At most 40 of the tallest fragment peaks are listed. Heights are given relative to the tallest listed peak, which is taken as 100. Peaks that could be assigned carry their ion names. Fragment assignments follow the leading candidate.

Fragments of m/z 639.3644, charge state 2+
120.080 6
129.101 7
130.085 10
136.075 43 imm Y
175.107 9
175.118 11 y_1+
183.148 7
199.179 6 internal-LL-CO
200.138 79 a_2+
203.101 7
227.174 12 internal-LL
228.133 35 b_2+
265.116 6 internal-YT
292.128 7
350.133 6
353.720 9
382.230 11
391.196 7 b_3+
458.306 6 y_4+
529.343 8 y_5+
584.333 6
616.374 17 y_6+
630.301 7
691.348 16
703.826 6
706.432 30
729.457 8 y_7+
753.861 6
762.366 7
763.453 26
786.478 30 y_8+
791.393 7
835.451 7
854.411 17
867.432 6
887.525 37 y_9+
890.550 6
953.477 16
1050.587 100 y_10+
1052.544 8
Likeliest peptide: (+57.02)-GIYTGLSAGLLR
Est. probability: 65%
Alternative assignments: none found
Neutral mass: 1276.714 Da

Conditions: The sample is from Homo sapiens. Protease for the digest: trypsin. Which instrument and fragmentation? Orbitrap Fusion Lumos and HCD.